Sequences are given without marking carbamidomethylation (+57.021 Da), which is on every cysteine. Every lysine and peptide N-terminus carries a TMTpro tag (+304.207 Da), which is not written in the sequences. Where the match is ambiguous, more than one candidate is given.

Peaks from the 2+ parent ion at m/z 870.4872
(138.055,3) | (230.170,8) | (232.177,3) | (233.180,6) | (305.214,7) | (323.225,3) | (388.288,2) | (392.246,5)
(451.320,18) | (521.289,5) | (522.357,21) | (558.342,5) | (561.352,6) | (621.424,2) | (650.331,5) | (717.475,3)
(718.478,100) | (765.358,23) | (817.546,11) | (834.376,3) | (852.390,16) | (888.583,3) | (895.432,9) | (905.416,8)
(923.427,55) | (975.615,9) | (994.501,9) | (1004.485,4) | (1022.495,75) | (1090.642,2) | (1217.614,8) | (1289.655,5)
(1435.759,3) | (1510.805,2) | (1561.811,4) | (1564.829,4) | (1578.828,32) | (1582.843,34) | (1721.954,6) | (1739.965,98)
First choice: SEEDSAVPVAK
Match probability: 99%
Modifications: only the fixed ones
Calculated monoisotopic mass: 1738.9598 Da
Intensity explained: 79%
Backbone bonds with an ion: 10 of 10
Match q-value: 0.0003
Source protein: WW domain-binding protein 11 (Wbp11, Q5PQQ2)
Protein positions: 600-610
Species: Rattus norvegicus
Residues whose order the peaks leave open: none
Marked peaks: tag ion at 305.21, b1 at 392.25, y1 at 451.32, b2 at 521.29, y2 at 522.36, y3 at 621.42, b3 at 650.33, y4 at 718.48, b4 at 765.36, y5 at 817.55, b5-H2O at 834.38, b5 at 852.39, y6 at 888.58, a6 at 895.43, b6-H2O at 905.42, b6 at 923.43, y7 at 975.62, a7 at 994.50, b7-H2O at 1004.49, b7 at 1022.50, y8 at 1090.64, b10 at 1289.66, p at 1739.97

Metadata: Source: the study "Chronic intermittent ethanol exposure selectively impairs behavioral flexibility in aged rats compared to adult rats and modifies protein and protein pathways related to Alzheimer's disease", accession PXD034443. The biological material was derived from Rattus norvegicus. The sample: material: hippocampus; time: aged (70 weeks old at start); tmt mix: ethanol gavage and water gavage rats; fraction: 15. Enzyme: trypsin. Acquisition instrument: Q Exactive HF.